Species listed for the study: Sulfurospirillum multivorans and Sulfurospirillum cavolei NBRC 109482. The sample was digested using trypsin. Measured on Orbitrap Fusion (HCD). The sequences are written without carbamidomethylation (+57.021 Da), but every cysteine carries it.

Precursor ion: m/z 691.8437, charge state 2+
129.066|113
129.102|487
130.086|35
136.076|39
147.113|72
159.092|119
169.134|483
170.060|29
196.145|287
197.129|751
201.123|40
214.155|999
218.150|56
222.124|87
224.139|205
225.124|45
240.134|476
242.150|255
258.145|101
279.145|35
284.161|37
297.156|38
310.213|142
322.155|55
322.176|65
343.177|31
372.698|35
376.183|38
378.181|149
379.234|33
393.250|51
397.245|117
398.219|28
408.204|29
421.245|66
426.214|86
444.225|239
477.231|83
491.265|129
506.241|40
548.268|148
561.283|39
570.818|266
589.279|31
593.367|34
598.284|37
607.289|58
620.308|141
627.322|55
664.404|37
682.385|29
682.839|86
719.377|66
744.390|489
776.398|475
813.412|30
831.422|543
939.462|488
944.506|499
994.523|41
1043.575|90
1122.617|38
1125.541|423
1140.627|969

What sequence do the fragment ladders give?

The precursor ion at m/z 691.8437 carries charge 2+, so its neutral mass is 1381.673 Da.

y ladder (C-terminus first), start = water + proton (19.018):
y1 147.113: +128.095 = K
y2 218.150: +71.037 = A
y3 378.181: +160.031 = C(+57.02)
y4 491.265: +113.084 = L/I
y5 620.308: +129.043 = E
y6 719.377: +99.069 = V
y7 776.398: +57.021 = G
y8 939.462: +163.064 = Y
y9 1125.541: +186.079 = W
Interval from the last y ion to the full peptide (MH+): 257.14 = possibly E + K, or R + T (order not shown)

Starting from a proton (1.007), the b series reads from the N-terminus:
b2 258.145: +257.138 = possibly E + K, or R + T (order not shown)
b3 444.225: +186.080 = W
b4 607.289: +163.064 = Y

Sequence with mass gaps: <gap 257.138>WYGVELCAK. Leu and Ile weigh the same, so both are written L.

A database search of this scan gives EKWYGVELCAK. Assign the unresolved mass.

EK accounts for the 257.138 gap (calc. 257.138).
The whole peptide comes to 1381.670 Da, against 1381.673 measured.

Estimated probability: 99%
Assigned peaks: 129.102 [y1-H2O], 130.086 [y1-NH3], 136.076 [Imm-Y], 147.113 [y1], 159.092 [Imm-W], 201.123 [y2-NH3], 218.150 [y2], 240.134 [b2-H2O], 258.145 [b2], 378.181 [y3], 426.214 [b3-H2O], 444.225 [b3], 491.265 [y4], 506.241 [int(WYGV)], 589.279 [b4-H2O], 607.289 [b4], 620.308 [y5], 627.322 [y10^2+], 682.839 [parent-H2O^2+], 719.377 [y6], 776.398 [y7], 939.462 [y8], 1125.541 [y9]
Likely co-fragmented peptide: QIPVISPVATNDK, charge 2, m/z 691.39; its peaks: 242.150 [b2], 376.183 [y3], 477.231 [y4], 548.268 [y5], 744.390 [y7], 831.422 [y8], 944.506 [y9], 1043.575 [y10], 1140.627 [y11]